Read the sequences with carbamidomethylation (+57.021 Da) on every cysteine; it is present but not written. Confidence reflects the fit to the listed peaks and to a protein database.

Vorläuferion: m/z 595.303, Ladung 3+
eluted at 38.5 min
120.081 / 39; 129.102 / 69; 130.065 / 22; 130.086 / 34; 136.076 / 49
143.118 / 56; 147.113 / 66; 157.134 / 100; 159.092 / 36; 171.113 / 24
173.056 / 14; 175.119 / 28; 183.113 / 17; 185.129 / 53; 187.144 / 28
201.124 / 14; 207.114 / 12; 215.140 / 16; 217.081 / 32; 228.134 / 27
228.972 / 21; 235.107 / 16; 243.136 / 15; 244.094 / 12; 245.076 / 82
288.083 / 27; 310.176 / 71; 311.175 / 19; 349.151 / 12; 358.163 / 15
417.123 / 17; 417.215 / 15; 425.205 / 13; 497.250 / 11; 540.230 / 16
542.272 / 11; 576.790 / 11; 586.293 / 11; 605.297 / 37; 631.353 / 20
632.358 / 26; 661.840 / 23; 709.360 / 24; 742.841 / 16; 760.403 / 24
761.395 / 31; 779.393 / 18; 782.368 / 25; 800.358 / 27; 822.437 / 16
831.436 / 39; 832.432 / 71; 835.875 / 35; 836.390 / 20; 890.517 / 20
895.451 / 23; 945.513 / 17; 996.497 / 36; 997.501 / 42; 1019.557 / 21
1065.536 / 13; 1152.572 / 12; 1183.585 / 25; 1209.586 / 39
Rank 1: INSFIGSGGELGYRGEK
How sure: secure, 99%
Close rivals: none
Modifications: none | Formula: C78H122N22O26 | Intensity explained: 26% | Bond coverage: 7 of 16 | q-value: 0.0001 | Measured neutral mass: 1782.887 Da | Stretches of unproven order: I1-N2, S3-F4, G8-L11, G12-E16
Fragment ions: 129.102: y1-H2O; 147.113: y1; 136.076: Y immonium; 1209.586: y12; 120.081: F immonium; 605.297: y12++; 130.086: y1-NH3; 228.134: b2; 709.360: y6; 661.840: y13++; 1065.536: y10; 1152.572: y11; 349.151: internal NSF; 244.094: internal GGE; 576.790: y11++

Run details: Recorded for this sample: organism: Metallosphaera javensis; material: whole cells; treatment: none (host monoculture). Proteolysis: trypsin. Instrument: Orbitrap Exploris 480; fragmentation: HCD.